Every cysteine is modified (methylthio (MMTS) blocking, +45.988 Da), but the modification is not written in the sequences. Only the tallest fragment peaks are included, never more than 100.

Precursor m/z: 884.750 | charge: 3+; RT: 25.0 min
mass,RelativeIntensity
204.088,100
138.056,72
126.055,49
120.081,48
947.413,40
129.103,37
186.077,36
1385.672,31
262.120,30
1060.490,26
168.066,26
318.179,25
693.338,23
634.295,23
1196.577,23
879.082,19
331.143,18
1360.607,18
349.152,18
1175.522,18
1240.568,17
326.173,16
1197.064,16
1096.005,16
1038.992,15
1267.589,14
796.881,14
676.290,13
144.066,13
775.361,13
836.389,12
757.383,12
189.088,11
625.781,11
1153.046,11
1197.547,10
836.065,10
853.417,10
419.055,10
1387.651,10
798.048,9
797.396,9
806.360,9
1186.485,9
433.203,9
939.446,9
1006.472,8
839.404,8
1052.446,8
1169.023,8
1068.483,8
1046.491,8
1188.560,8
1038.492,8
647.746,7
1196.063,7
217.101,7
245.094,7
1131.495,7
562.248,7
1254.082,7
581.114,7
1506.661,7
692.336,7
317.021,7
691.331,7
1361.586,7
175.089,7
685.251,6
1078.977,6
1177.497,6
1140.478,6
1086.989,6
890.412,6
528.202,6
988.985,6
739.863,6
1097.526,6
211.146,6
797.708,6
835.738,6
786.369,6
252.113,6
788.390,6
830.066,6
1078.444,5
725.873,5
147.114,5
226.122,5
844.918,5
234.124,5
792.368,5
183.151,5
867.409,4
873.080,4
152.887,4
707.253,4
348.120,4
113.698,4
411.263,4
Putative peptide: FNSIDSHNHSKPLDIGDVNEDGNK, 0.99
PTMs: none
Explained intensity: 44%
From protein: Calcium-transporting ATPase 2 (PMC1, P38929)
Position in protein: 264-287
Species: Saccharomyces cerevisiae
Residues whose order the peaks leave open: F1-N2, S6-H9, P12-L13, G16-D17, G22-N23
Ion assignments:
120.081 imm. F
947.413 y9
129.103 y1-H2O
1385.672 y13
262.120 b2
1060.490 y10
318.179 y3
693.338 y13++
634.295 b11++
879.082 parent-NH3+++
331.143 b3-H2O
349.152 b3
1175.522 y11
326.173 int(PLD)
1096.005 y20++
1038.992 y19++ isotope
1267.589 b11
796.881 b14++
676.290 y6
775.361 y7
757.383 y14++
625.781 b11-NH3++
853.417 b15++
798.048 y22+++ isotope
433.203 y4
939.446 b17++
1052.446 b9
1038.492 y19++
1196.063 y22++
245.094 b2-NH3
562.248 y5
1086.989 y20-H2O++
988.985 b18++
797.708 y22+++
147.114 y1
844.918 b15-NH3++
234.124 a2

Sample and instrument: The origin of the sample is Saccharomyces cerevisiae. The study screens AMPylated (and phosphorylated) proteins in yeast mitochondria from wild-type cells and cells lacking the SelO-family AMPylase Fmp40. Percoll-purified mitochondria from both strains were analysed label-free, alongside Trx3-myc pull-downs from both backgrounds. A role for Atp16 serine 29 modification in ATP synthase coupling was then tested with point mutants. Peptides were produced with trypsin as the protease.